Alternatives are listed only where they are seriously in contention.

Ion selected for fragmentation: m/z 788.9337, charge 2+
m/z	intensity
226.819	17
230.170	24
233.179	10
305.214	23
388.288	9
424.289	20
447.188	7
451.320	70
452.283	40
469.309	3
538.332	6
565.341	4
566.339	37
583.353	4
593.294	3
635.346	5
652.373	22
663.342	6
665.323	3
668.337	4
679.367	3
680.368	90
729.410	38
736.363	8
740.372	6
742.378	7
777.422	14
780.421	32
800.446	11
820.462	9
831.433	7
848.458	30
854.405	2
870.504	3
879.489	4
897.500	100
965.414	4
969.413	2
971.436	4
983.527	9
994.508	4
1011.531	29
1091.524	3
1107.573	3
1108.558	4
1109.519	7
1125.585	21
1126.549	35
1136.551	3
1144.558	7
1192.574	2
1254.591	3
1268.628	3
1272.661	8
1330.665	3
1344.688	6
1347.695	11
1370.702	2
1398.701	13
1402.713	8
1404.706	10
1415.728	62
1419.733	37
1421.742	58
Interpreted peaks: 305.21 [tag ion] | 424.29 [a(1)] | 447.19 [internal PAYD] | 451.32 [y(1)] | 452.28 [b(1)] | 538.33 [a(2)] | 652.37 [a(3)] | 663.34 [b(3)-NH3] | 680.37 [b(3)] | 729.41 [y(3)] | 777.42 [b(4)] | 780.42 [parent-NH3²⁺] | 800.45 [y(4)] | 820.46 [a(5)] | 831.43 [b(5)-NH3] | 848.46 [b(5)] | 879.49 [y(5)-H2O] | 897.50 [y(5)] | 983.53 [a(6)] | 1011.53 [b(6)] | 1107.57 [y(7)-H2O] | 1109.52 [b(7)-NH3] | 1125.59 [y(7)] | 1126.55 [b(7)]
Plausible peptides:
1. [TMTpro]-FNNPAYDK[TMTpro] (very high, 99%)
Modified residues: a TMTpro tag on the N-terminus and a TMTpro tag on K8; Calculated mass: 1575.8542 Da; Error: -0.9 ppm; Bonds covered: 6 of 7; Precursor neutral mass: 1575.853 Da; Residues whose order the peaks leave open: none

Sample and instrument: Digestion protease: trypsin. Instrument for these spectra: Orbitrap Fusion Lumos.